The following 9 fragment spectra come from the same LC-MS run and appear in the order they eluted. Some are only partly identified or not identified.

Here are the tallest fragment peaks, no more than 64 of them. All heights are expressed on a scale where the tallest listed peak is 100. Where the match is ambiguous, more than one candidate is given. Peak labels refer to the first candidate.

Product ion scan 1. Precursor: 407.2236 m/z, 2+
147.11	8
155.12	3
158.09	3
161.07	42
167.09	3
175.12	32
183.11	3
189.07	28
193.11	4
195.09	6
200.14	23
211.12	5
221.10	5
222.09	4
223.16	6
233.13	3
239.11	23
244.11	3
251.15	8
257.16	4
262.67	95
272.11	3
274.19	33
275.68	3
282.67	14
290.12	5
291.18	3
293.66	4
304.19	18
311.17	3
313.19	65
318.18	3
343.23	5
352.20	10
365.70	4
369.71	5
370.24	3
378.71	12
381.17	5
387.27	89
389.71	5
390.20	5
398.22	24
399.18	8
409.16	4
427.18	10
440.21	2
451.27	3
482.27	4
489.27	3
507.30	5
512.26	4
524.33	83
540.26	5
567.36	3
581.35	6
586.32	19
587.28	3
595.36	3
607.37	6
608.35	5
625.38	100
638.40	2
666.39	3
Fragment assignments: none made
Possible identities: no peptide assigned

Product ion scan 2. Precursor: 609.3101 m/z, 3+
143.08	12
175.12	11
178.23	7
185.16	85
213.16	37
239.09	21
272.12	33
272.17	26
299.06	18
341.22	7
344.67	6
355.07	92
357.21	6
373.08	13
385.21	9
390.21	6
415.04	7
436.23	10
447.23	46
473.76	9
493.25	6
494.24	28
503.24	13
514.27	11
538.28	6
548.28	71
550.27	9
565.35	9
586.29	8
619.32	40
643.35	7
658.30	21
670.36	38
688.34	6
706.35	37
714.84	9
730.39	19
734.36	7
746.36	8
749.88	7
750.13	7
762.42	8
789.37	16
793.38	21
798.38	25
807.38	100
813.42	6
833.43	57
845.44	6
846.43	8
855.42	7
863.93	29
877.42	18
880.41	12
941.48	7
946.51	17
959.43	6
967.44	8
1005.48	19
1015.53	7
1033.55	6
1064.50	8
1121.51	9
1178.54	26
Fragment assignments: none made
Possible identities: unassigned
Part of the spectrum fits: IVQM(ox)SGNSLPR (2+, m/z 609.32): y(1) at 175.12, b(2) at 213.16, y(2) at 272.17, b(3) at 341.22, y(6) at 643.35, y(7) at 730.39, y(8) at 877.42, y(9) at 1005.48

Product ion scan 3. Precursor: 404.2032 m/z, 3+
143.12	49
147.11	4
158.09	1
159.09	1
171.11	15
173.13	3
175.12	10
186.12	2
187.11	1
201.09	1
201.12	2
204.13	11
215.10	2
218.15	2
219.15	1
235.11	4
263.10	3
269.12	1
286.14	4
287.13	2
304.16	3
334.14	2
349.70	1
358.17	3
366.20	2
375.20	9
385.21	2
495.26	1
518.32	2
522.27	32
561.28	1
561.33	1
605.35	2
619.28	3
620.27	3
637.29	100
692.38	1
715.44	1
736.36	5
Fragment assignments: none made
Possible identities: none found

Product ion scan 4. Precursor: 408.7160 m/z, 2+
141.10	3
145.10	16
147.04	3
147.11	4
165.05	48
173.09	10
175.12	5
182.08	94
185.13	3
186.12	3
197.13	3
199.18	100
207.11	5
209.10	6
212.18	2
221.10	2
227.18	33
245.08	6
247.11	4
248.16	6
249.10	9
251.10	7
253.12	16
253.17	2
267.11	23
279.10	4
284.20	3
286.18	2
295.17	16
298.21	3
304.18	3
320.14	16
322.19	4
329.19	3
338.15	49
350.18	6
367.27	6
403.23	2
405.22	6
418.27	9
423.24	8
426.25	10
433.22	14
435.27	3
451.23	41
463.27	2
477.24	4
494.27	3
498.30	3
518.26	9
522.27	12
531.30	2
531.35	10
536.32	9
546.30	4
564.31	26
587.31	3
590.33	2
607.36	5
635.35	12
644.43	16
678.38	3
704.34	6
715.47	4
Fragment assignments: none made
Possible identities: unknown

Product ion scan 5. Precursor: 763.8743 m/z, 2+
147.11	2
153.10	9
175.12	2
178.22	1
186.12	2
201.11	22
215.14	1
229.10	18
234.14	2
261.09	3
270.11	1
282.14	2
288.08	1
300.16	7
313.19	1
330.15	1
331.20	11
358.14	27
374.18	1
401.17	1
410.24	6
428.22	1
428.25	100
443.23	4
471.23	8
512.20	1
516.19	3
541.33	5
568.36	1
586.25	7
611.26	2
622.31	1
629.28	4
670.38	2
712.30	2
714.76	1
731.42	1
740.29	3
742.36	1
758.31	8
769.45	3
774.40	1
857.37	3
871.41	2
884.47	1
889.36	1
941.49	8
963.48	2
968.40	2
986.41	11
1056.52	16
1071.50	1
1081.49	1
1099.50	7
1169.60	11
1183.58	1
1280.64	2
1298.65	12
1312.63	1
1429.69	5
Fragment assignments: none made
Possible identities: no confident match

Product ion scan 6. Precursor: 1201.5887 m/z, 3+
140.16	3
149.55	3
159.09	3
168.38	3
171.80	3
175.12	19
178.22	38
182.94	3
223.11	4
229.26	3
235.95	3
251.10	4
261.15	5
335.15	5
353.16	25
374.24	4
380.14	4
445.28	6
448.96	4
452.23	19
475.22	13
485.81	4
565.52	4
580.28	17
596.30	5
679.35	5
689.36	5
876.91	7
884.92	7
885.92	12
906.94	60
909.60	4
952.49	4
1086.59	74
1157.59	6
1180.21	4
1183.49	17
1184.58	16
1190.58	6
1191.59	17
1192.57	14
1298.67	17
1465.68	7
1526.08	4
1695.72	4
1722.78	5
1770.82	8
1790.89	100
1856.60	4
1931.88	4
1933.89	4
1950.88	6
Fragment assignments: none made
Possible identities: no peptide assigned
Part of the spectrum fits: SQHVQVEEGSEPDAFWEALGGK (2+, m/z 1200.56): y(3) at 261.15, b(3) at 353.16, y(4) at 374.24, y(5) at 445.28, b(4) at 452.23, b(5) at 580.28, b(6) at 679.35, y(11) at 1190.58

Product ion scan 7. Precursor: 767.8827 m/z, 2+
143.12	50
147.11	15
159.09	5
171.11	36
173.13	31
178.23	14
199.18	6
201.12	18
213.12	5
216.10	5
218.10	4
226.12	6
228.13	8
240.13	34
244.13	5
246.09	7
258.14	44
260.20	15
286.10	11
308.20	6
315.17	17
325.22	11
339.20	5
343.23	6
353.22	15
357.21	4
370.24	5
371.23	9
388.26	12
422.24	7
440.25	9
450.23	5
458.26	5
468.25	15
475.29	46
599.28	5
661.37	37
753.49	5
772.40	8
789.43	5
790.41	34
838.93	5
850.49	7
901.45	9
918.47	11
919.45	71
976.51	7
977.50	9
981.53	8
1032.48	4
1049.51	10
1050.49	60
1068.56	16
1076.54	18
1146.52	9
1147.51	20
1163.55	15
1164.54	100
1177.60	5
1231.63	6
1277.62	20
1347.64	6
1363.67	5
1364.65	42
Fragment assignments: none made
Possible identities: no reliable match

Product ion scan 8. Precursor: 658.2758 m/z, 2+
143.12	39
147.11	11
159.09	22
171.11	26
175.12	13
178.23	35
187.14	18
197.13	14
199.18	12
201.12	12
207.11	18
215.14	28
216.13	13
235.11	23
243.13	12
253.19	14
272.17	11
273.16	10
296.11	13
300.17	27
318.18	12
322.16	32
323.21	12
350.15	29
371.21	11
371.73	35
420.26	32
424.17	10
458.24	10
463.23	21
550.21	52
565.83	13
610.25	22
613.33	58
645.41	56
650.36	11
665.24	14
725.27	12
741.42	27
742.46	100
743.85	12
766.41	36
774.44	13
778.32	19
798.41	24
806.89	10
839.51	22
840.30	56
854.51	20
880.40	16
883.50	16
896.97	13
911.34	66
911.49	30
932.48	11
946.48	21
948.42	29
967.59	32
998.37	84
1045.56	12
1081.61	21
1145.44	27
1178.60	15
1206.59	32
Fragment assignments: none made
Possible identities: no reliable match

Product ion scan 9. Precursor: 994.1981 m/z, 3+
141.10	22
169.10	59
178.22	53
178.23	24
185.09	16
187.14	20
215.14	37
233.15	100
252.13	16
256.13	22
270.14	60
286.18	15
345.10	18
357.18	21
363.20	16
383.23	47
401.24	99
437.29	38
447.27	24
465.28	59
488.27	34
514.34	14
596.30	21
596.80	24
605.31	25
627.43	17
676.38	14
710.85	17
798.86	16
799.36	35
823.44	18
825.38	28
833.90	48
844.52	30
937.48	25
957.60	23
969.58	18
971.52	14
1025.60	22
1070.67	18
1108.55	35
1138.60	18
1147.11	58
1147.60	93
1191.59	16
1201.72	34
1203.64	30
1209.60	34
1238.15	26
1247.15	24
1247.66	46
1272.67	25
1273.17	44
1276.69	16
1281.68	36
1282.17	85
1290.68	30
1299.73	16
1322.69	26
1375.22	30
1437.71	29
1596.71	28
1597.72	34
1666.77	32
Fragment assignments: none made
Possible identities: none found

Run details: The sample originates from Mus musculus. Experimental condition: strain: TSGFP trophoblast stem cell line; material: trophoblast stem cells; genotype: Tbl1x-3xFlag overexpression; treatment: PD0325901; dose: 3 µM; extract: anti-FLAG co-immunoprecipitation of nuclear extract, on-bead digest; method: Orbitrap Fusion Lumos. Proteins were cut into peptides with trypsin. The fragments were produced by HCD.